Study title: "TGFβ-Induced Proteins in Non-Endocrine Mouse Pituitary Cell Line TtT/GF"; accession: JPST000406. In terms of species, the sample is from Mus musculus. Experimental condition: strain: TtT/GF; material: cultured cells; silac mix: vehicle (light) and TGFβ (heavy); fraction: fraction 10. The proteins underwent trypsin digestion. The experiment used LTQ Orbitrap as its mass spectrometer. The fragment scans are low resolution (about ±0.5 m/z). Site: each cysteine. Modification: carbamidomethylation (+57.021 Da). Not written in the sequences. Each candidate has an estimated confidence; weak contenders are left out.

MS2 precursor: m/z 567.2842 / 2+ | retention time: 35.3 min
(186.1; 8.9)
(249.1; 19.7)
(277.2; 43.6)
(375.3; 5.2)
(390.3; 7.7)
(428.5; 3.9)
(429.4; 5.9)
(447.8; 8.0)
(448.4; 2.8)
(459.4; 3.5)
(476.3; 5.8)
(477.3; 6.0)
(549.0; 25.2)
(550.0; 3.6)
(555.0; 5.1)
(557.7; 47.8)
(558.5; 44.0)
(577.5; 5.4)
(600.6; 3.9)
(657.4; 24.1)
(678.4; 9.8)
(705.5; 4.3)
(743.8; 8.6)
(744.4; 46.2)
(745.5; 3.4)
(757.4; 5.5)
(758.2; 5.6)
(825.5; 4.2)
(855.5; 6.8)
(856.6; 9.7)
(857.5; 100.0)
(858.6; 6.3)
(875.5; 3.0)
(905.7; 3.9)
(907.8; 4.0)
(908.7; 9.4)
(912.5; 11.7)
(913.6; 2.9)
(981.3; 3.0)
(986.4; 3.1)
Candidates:
  FELSGCTSVK(+6) 0.99
Mods: a heavy SILAC label on K10
Molecular formula: C42[13C]6H78N12O17S
Theoretical neutral mass: 1132.5530 Da
Precursor mass error: +0.8 ppm
Bonds covered: 4 of 9
Measured neutral mass: 1132.554 Da
Peak labels:
(186.1; 8.9) <unassigned>
(249.1; 19.7) <a2>
(277.2; 43.6) <b2>
(375.3; 5.2) <unassigned>
(390.3; 7.7) <b3>
(428.5; 3.9) <unassigned>
(429.4; 5.9) <y8++>
(447.8; 8.0) <unassigned>
(448.4; 2.8) <unassigned>
(459.4; 3.5) <b4-H2O>
(476.3; 5.8) <unassigned>
(477.3; 6.0) <b4>
(549.0; 25.2) <unassigned>
(550.0; 3.6) <unassigned>
(555.0; 5.1) <unassigned>
(557.7; 47.8) <unassigned>
(558.5; 44.0) <precursor-H2O++>
(577.5; 5.4) <unassigned>
(600.6; 3.9) <unassigned>
(657.4; 24.1) <y6>
(678.4; 9.8) <unassigned>
(705.5; 4.3) <unassigned>
(743.8; 8.6) <unassigned>
(744.4; 46.2) <y7>
(745.5; 3.4) <y7 isotope>
(757.4; 5.5) <unassigned>
(758.2; 5.6) <unassigned>
(825.5; 4.2) <unassigned>
(855.5; 6.8) <unassigned>
(856.6; 9.7) <unassigned>
(857.5; 100.0) <y8>
(858.6; 6.3) <y8 isotope>
(875.5; 3.0) <unassigned>
(905.7; 3.9) <unassigned>
(907.8; 4.0) <unassigned>
(908.7; 9.4) <unassigned>
(912.5; 11.7) <unassigned>
(913.6; 2.9) <unassigned>
(981.3; 3.0) <unassigned>
(986.4; 3.1) <y9>